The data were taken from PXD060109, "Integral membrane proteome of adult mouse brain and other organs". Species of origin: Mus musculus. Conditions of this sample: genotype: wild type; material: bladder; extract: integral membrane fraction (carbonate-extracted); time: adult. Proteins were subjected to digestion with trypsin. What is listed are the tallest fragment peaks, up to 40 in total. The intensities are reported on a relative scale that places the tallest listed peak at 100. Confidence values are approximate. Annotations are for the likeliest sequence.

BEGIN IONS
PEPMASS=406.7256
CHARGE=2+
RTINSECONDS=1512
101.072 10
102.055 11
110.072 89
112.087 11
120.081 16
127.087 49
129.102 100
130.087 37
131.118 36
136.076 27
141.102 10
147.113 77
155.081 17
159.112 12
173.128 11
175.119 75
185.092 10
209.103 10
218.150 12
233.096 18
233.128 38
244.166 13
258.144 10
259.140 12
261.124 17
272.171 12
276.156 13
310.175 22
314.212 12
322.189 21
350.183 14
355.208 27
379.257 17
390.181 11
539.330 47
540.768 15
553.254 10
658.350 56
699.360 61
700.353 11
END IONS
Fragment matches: 147.113 -> y_1+ +K, 218.150 -> y_2+ +A, 355.208 -> y_3+ +H, 539.330 -> y_5+ +AI, 699.360 -> y_6+ +C[Carbamidomethyl], 350.183 -> y_6++, 129.102 -> y_1-H2O+, 130.087 -> y_1-NH3+, 322.189 -> int. AIH, 110.072 -> immonium H
Possible sequences:
1. LC[Carbamidomethyl]AIHAK - secure, 99%
Mods: carbamidomethylation on C2; Formula: C35H61N11O9S; Share of listed intensity explained: 45%; Bonds covered: 5 of 6; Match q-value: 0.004; Residues the ladder does not order: A3-I4